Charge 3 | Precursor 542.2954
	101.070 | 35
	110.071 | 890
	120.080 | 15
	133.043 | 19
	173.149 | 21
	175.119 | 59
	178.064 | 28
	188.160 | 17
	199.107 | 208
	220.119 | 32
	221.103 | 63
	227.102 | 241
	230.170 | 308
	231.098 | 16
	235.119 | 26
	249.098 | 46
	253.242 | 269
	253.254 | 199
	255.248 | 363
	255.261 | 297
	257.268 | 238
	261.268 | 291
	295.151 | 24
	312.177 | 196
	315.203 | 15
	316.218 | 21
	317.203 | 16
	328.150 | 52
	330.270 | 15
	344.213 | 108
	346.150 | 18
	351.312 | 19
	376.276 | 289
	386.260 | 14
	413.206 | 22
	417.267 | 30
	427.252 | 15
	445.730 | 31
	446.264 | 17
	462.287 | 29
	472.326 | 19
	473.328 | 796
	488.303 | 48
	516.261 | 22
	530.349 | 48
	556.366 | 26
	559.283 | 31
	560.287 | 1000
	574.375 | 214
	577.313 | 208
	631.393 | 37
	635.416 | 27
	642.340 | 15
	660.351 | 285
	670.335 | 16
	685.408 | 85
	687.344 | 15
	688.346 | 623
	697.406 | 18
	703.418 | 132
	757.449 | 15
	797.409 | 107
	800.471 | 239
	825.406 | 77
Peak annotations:
376.28	y1 +K(+229.16)
473.33	y2 +P
574.38	y3 +T
703.42	y4 +E
800.47	y5 +P
344.21	b1 +(+229.16)-N
560.29	b3 +TD
688.35	b4 +Q
825.41	b5 +H
413.21	b5++
556.37	y3-H2O
685.41	y4-H2O
427.25	b2-H2O
670.34	b4-H2O
316.22	a1
417.27	a2
660.35	a4
797.41	a5
199.11	int TP
227.10	int PE
231.10	int ET
235.12	int HP
328.15	int PET
101.07	imm. Q
110.07	imm. H
230.17	cleaved tag
Likeliest peptide: (+229.16)-NTDQHPETPK(+229.16), near certain
Formula: C64[13C]8H115N17[15N]2O23 | Backbone bonds with an ion: 8 of 9 | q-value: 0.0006

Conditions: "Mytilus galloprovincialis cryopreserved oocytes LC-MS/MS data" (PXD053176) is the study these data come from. The sample was sourced from Mytilus galloprovincialis. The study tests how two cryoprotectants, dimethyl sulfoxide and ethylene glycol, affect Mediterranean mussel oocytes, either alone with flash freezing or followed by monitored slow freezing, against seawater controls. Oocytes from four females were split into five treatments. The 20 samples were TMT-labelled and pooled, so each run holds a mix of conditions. The sample: material: oocytes; multiplexed conditions: seawater control, DMSO 1.5 M, ethylene glycol 1.5 M, each cryoprotectant with flash freezing or monitored slow freezing; fraction: 2. Protease: trypsin. MS used: LTQ Orbitrap Elite.